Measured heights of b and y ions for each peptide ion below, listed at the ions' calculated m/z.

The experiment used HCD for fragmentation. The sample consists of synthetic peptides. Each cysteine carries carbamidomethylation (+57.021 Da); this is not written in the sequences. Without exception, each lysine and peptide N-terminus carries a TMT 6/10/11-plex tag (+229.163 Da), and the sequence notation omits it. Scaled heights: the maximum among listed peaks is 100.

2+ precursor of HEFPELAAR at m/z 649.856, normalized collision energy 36
175.119:96% = y(1)
246.156:7% = y(2)
367.229:66% = b(1)
430.277:73% = y(4)
435.221:80% = b(5)^2+
491.763:22% = b(6)^2+
496.272:73% = b(2)
643.340:85% = b(3)
656.373:59% = y(6)
803.441:100% = y(7)
869.435:63% = b(5)
932.484:86% = y(8)
982.520:26% = b(6)
1053.557:30% = b(7)

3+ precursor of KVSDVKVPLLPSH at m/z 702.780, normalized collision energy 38
156.077:100% = y(1)
243.109:24% = y(2)
294.218:3% = b(1)^2+
340.162:43% = y(3)
387.268:2% = b(3)^2+
444.781:11% = b(4)^2+
453.246:4% = y(4)
494.316:3% = b(5)^2+
587.428:10% = b(1)
663.382:2% = y(6)
672.945:40% = b(6)^2+
686.497:2% = b(2)
722.479:41% = b(7)^2+
771.005:9% = b(8)^2+
827.547:33% = b(9)^2+
884.089:13% = b(10)^2+
888.555:15% = b(4)
976.132:3% = b(12)^2+
987.624:2% = b(5)
1443.950:1% = b(7)

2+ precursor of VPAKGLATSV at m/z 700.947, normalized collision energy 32
205.118:3% = y(2)
306.166:2% = y(3)
329.239:100% = b(1)
456.308:4% = b(5)^2+
497.328:2% = b(3)
512.850:19% = b(6)^2+
536.832:22% = y(9)^2+
548.368:32% = b(7)^2+
598.892:34% = b(8)^2+
642.408:25% = b(9)^2+
854.586:1% = b(4)
904.567:3% = y(7)
911.608:1% = b(5)
975.604:2% = y(8)
1024.692:1% = b(6)
1072.656:78% = y(9)
1095.729:1% = b(7)